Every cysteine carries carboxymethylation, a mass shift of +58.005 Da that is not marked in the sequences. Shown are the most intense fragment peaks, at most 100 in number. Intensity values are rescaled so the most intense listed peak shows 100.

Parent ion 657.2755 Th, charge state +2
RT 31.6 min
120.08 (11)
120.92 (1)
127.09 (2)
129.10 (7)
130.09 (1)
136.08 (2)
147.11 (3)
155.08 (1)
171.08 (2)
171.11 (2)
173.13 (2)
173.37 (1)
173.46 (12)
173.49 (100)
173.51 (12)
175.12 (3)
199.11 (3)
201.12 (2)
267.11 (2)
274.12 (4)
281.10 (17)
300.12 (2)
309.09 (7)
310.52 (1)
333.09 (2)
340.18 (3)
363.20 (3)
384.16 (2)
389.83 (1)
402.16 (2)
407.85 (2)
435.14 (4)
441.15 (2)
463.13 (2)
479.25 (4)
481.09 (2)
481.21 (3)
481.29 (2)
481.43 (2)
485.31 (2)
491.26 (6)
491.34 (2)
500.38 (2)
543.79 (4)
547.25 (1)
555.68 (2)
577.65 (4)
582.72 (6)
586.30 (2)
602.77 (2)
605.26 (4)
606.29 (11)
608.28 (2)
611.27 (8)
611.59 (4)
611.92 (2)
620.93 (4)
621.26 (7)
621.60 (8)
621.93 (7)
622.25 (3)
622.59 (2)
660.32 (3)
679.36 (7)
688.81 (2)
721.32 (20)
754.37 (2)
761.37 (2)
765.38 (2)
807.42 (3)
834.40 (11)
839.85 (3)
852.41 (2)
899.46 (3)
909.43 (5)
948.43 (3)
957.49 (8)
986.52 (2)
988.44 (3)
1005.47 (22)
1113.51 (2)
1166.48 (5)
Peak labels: F immonium (120.08) | y1 (175.12) | a2 (281.10) | b2 (309.09) | internal CGN (333.09) | y3 (363.20) | b4-NH3 (463.13) | y4 (491.26) | y5 (606.29) | y6 (721.32) | y7 (834.40) | y8 (948.43) | y9-NH3 (988.44) | y9 (1005.47) | y10 (1166.48)
Peptide: FCGNLDDQTSR
Reliability: 99%
Other possibilities: n/a
PTMs: only the fixed ones | Elemental formula: C52H80N16O22S | Calculated monoisotopic mass: 1312.5354 Da | Precursor error: +0.8 ppm | Share of listed intensity explained: 28% | Measured neutral mass: 1312.536 Da | Stretches of unproven order: T9-S10

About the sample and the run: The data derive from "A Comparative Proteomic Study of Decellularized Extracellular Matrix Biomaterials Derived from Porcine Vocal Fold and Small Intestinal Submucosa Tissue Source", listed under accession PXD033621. The sample was sourced from Sus scrofa. Conditions of this sample: material: vocal fold; treatment: native (not decellularized). The sample was digested using trypsin. The measurements were made on Orbitrap Fusion.